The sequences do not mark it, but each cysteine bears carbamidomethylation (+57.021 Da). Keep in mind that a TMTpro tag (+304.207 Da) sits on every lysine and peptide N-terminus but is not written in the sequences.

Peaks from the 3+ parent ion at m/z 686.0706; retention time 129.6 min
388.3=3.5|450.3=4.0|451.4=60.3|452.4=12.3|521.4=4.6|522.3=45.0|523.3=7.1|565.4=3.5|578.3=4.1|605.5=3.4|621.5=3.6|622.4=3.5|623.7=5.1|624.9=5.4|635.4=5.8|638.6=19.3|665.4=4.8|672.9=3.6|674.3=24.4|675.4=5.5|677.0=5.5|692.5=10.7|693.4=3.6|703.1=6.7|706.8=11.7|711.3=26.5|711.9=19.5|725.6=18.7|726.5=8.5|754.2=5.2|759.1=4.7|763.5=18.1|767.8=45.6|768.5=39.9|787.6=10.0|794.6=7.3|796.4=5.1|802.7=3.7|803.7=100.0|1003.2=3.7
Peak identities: {"451.4": "y1+", "452.4": "y1+ isotope", "522.3": "y2+", "578.3": "y9++", "638.6": "b9-H2O++", "692.5": "y4+", "693.4": "y4+ isotope", "711.3": "b11++", "763.5": "y5+", "767.8": "b12++", "787.6": "b4+", "803.7": "b13++"}
Possible peptides:
  IQQLNSGTFAGLAK, firm, 99%
Mods: only the fixed ones | Formula: C80[13C]14H156N20[15N]4O26 | Monoisotopic mass: 2055.1974 Da | Error: -3.6 ppm | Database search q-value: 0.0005 | Source protein: Protein ELFN1 (ELFN1, P0C7U0) | Protein positions: 168-181 | Organism: Homo sapiens | Observed mass: 2055.190 Da | Order taken from the database: I1-L4, S6-F9

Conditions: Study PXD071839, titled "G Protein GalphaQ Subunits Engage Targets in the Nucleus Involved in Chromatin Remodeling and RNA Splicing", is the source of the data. The sample originates from Homo sapiens. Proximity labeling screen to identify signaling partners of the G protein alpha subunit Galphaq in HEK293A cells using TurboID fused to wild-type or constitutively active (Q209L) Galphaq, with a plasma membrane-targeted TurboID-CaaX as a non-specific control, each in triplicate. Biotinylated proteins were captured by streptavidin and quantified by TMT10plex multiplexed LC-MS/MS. Recorded for this sample: strain: HEK293A; material: cells; extract: streptavidin pulldown of biotinylated proteins; multiplexed conditions: Galphaq(Q209L)-TurboID, Galphaq(wild type)-TurboID, TurboID-CaaX control. The proteins were cleaved with trypsin. The instrument in this experiment was Orbitrap Fusion; ions were fragmented by CID. Fragments were measured at unit resolution, so match them within 0.5 m/z.